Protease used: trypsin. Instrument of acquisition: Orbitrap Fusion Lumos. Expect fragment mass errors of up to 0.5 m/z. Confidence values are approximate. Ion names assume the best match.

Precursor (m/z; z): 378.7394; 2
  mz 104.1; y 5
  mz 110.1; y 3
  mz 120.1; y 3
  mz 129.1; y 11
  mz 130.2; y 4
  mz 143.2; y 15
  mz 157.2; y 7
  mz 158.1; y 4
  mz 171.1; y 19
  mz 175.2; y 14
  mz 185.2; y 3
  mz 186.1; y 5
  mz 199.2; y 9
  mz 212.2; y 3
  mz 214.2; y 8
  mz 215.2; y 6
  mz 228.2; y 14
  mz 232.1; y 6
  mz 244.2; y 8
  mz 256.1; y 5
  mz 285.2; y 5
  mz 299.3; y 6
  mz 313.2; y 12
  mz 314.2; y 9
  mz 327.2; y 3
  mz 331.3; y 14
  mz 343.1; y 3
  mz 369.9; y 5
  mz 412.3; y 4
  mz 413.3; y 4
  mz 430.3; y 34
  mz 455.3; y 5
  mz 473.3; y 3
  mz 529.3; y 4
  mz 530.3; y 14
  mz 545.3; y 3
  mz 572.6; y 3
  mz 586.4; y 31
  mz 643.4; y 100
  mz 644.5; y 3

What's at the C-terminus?
Arginine, written R.

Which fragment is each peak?
143.2 = a2+; 157.2 = y1-H2O+; 171.1 = b2+; 175.2 = y1+; 214.2 = y2-H2O+; 228.2 = b3+; 232.1 = y2+; 299.3 = a4+; 313.2 = y3-H2O+; 327.2 = b4+; 331.3 = y3+; 412.3 = y4-H2O+; 413.3 = y4-NH3+; 430.3 = y4+; 529.3 = y5+; 586.4 = y6+; 643.4 = y7+; 644.5 = y7+ isotope

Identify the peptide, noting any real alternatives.
IGGVVVGR
P(correct): 99%

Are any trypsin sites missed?
None present.

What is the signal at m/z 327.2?
Ion b4+ is the peak at m/z 327.2: the first 4 residues (IGGV), charge 1+.

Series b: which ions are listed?
b2, b3 and b4.

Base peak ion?
That peak, m/z 643.4, is y7+: the last 7 residues (GGVVVGR), charge 1+.